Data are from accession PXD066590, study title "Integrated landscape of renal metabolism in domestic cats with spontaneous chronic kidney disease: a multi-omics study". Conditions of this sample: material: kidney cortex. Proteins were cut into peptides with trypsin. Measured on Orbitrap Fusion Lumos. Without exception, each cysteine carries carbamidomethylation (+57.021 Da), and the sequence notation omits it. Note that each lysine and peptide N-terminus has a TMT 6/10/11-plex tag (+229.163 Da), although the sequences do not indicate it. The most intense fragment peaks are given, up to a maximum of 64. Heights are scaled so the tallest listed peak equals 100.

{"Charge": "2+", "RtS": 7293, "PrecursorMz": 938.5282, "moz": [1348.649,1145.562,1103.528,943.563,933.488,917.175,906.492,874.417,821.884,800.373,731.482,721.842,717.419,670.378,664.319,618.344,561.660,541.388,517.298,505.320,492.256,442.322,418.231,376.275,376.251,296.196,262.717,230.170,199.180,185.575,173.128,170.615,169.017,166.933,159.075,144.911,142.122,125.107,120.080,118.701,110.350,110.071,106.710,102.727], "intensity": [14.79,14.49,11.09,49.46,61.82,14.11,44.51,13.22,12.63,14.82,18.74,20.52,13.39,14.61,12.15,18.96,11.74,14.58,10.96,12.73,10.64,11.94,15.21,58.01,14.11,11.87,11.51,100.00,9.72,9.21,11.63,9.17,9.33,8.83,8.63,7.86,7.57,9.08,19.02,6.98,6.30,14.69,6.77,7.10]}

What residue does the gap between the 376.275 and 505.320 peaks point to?
With a residue mass of 129.043, glutamate (E) matches the gap of 129.045.

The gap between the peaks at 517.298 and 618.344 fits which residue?
The residue matching the gap of 101.046 is threonine (T), residue mass 101.048.

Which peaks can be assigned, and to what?
376.275 -> y1, 505.320 -> y2, 731.482 -> y4, 943.563 -> y6, 418.231 -> b2, 517.298 -> b3, 618.344 -> b4, 717.419 -> b5, 933.488 -> b7, 1145.562 -> b9, 230.170 -> whole tag

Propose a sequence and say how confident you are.
GMVTVTDPDLIEK (confidence 99%)

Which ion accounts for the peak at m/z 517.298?
That peak, m/z 517.298, is b3: the first 3 residues (GMV), charge 1+.

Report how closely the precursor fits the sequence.
The deviation from the calculated m/z of 938.5287 is -0.6 ppm.